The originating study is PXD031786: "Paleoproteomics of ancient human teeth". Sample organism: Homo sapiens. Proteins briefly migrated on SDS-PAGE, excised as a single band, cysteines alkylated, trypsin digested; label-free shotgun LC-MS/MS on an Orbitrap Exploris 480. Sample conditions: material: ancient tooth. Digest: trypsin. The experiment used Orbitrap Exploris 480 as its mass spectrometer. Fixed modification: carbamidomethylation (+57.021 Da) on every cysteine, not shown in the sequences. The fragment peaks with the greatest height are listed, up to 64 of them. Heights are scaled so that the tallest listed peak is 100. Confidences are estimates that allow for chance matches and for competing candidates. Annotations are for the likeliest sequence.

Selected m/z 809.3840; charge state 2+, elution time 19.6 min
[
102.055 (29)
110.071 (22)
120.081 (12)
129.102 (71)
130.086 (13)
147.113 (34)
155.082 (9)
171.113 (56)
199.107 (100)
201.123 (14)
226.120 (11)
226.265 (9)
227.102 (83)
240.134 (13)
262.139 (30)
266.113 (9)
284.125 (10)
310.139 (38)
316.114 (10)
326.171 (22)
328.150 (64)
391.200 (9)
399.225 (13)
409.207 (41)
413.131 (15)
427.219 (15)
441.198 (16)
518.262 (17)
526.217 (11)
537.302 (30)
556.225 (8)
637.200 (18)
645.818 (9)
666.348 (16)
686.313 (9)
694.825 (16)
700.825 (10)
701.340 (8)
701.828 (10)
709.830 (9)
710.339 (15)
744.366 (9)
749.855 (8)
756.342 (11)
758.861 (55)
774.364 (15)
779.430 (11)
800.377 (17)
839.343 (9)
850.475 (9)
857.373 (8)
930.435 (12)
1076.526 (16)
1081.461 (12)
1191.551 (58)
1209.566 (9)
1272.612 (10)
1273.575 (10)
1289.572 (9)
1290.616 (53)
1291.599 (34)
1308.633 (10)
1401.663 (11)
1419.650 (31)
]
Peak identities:
* 147.113 = y1
* 262.139 = y2
* 409.207 = y3
* 537.302 = y4
* 666.348 = y5
* 779.430 = y6
* 850.475 = y7
* 1076.526 = y9
* 1191.551 = y10
* 1290.616 = y11
* 645.818 = y11++
* 1419.650 = y12
* 710.339 = y12++
* 758.861 = y13++
* 199.107 = b2
* 328.150 = b3
* 427.219 = b4
* 839.343 = b8
* 1081.461 = b10
* 1209.566 = b11
* 129.102 = y1-H2O
* 130.086 = y1-NH3
* 391.200 = y3-H2O
* 1272.612 = y11-H2O
* 1401.663 = y12-H2O
* 701.828 = y12-NH3++
* 749.855 = y13-H2O++
* 310.139 = b3-H2O
* 171.113 = a2
* 399.225 = a4
* 800.377 = precursor-H2O++
* 227.102 = internal-PE
* 326.171 = internal-PEV
* 413.131 = internal-DDE[-18.0106]A
* 441.198 = internal-PEVD
* 556.225 = internal-PEVDD
* 102.055 = immonium E
* 120.081 = immonium F
ID: TPEVDDE[-18.0106]ALEKFDK (confidence 45%); TPEVDD[-18.0106]EALEKFDK (confidence 40%)
Protein match: Beta-lactoglobulin (LGB, P02754)
Protein positions: 141-154
Protein's organism: Bos taurus